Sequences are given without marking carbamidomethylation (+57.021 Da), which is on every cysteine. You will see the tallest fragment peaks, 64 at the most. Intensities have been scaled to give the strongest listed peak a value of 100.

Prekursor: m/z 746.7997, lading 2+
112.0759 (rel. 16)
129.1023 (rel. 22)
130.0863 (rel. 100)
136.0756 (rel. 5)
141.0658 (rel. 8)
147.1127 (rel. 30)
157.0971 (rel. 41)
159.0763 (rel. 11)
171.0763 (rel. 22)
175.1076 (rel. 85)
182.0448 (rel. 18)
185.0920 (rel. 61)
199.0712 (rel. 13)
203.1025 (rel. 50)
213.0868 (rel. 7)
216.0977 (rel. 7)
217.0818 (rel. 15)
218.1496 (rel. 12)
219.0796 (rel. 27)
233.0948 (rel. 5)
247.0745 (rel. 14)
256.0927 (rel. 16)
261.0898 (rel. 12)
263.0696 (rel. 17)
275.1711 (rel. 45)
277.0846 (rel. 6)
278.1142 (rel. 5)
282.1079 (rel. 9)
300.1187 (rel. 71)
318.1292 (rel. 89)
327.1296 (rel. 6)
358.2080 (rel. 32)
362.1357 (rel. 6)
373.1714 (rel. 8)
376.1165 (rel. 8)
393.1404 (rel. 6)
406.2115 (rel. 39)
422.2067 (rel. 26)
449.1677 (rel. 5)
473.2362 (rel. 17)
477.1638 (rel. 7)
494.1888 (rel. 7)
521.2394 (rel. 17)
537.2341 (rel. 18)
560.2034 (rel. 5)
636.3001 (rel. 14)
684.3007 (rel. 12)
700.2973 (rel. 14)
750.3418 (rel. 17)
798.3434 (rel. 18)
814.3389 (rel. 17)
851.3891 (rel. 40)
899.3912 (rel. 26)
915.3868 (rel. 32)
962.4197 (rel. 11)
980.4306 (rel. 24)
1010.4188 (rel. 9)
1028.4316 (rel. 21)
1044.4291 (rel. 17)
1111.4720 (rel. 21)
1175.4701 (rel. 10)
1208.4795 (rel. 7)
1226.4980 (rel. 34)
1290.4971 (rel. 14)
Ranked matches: {"TTDMETNYDM[Oxidation]GAK": 0.90, "TTDM[Oxidation]ETNYDMGAK": 0.10}
PTMs: oxidation on M10
Formula: C59H93N15O26S2
Theoretical neutral mass: 1491.5858 Da
Explained intensity: 77%
Backbone bonds with an ion: 11 of 12
Observed mass: 1491.585 Da
Residues the ladder does not order: none
Assignments under the best match: 147.11 y1, 218.15 y2, 275.17 y3, 422.21 y4, 537.23 y5, 700.30 y6, 814.34 y7, 915.39 y8, 1044.43 y9, 1175.47 y10, 1290.50 y11, 203.10 b2, 318.13 b3, 449.17 b4, 129.10 y1-H2O, 130.09 y1-NH3, 358.21 y4-CH4SO, 473.24 y5-CH4SO, 636.30 y6-CH4SO, 750.34 y7-CH4SO, 851.39 y8-CH4SO, 980.43 y9-CH4SO, 1111.47 y10-CH4SO, 1226.50 y11-CH4SO, 185.09 b2-H2O, 300.12 b3-H2O, 560.20 b5-H2O, 175.11 a2, 199.07 int(TD-H2O), 216.10 int(TN), 217.08 int(TD), 219.08 int(DM-CO), 233.09 int(ME-CO), 247.07 int(DM), 261.09 int(ME), 263.07 int(DM[Oxidation]), 278.11 int(NY), 362.14 int(MET), 376.12 int(DME), 393.14 int(NYD), 477.16 int(TDME), 494.19 int(TNYD), 136.08 imm(Y)

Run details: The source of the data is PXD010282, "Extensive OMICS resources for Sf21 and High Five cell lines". Species listed for the study: Spodoptera frugiperda and Trichoplusia ni. Conditions of this sample: strain: Sf21; material: cells; extract: tryptic peptides, high pH reversed-phase prefractionated; method: MaxQuant Andromeda peak list, HCD FTMS. The sample was digested using trypsin. Fragment m/z values are singly charged equivalents where a charge could be assigned, and as recorded otherwise.